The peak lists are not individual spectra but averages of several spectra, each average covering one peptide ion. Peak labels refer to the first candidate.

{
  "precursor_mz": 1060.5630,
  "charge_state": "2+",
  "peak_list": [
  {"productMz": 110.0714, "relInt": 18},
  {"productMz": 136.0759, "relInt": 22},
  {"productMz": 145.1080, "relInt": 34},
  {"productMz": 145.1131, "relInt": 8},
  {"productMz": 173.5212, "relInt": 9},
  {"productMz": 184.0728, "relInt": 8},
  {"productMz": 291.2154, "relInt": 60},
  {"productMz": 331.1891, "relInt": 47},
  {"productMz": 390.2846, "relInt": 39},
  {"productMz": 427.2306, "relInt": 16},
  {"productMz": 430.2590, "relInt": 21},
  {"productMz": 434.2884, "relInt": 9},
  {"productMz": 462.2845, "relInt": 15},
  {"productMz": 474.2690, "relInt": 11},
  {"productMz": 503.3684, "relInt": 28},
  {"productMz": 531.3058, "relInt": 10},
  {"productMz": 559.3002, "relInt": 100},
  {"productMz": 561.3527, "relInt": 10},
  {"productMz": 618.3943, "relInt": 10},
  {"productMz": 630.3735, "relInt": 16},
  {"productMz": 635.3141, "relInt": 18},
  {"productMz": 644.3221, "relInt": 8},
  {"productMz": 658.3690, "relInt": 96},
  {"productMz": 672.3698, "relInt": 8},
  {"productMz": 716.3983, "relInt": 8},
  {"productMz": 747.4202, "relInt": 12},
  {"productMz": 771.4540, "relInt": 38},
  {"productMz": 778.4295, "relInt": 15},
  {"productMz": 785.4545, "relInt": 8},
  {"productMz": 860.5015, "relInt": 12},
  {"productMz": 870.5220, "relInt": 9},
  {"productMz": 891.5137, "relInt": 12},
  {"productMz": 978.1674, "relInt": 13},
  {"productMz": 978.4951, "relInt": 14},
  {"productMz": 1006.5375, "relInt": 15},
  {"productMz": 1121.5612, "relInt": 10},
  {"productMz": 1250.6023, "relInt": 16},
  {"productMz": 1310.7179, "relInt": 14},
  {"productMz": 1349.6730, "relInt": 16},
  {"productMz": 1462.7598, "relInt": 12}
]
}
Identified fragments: 559.3002 = b(3); 658.3690 = b(4); 291.2154 = y(1); 331.1891 = b(1); 390.2846 = y(2); 771.4540 = b(5); 145.1080 = whole tag; 503.3684 = y(3); 430.2590 = b(2); 630.3735 = a(4); 1349.6730 = y(10); 1250.6023 = y(9); 778.4295 = y(5); 1006.5375 = y(7); 1462.7598 = y(11); 891.5137 = y(6); 1121.5612 = y(8); 618.3943 = y(4); 531.3058 = a(3); 870.5220 = b(6)
Ranked matches:
  (itraq4)-WVEVIVEDDLC(cam)DIVK(itraq4) (0.99)
Modified residues: an iTRAQ 4-plex tag on the N-terminus, carbamidomethylation on C11 and an iTRAQ 4-plex tag on K15; Chemical formula: C90[13C]6H154N20[15N]2O29S; Share of listed intensity explained: 72%; Stretches of unproven order: none

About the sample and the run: Sample: Plasmodium falciparum. Fragmentation | HCD.